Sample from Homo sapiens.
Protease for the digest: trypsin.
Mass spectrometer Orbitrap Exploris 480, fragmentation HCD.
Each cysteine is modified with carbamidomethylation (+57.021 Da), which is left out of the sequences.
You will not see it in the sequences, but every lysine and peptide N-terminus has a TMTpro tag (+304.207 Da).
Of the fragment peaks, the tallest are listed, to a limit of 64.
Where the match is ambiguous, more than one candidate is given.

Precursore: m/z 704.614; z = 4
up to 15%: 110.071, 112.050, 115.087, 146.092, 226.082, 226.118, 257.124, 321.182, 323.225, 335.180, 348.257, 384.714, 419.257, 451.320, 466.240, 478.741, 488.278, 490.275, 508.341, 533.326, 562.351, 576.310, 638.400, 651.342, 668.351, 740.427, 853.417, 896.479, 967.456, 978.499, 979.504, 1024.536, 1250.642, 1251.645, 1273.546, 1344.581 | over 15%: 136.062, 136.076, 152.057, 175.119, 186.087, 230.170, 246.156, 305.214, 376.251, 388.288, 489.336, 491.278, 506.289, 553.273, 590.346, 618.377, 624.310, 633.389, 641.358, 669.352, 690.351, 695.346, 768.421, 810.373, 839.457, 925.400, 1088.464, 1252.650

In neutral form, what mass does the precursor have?
2814.427 Da. Working: subtract the proton mass 1.00728 from the m/z, then multiply by 4.

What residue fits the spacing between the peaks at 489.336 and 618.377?
Between the peaks lies a gap of 129.041, matching glutamate (E), for which the residue mass is 129.043.

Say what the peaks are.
[(136.076, "immonium Y"), (376.251, "b_1"), (175.119, "y_1"), (618.377, "b_3"), (305.214, "intact tag"), (489.336, "b_2"), (690.351, "y_6"), (348.257, "a_1"), (576.310, "y_5"), (853.417, "y_7"), (967.456, "y_8"), (638.400, "b_6++")]

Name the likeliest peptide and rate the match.
AIEPQKEEADENYNSVNTR
Posterior probability: 99%
Other possibilities: n/a
Probably mixed in: NSYVAGQYDDAASYQR, charge 3, m/z 704.67; its peaks: y_3 466.240, b_2 506.289, y_4 553.273, y_5 624.310, b_3 669.352, y_6 695.346, b_4 768.421, y_7 810.373, b_5 839.457, b_6 896.479, y_8 925.400, b_7 1024.536, y_9 1088.464, y_11 1273.546, y_12 1344.581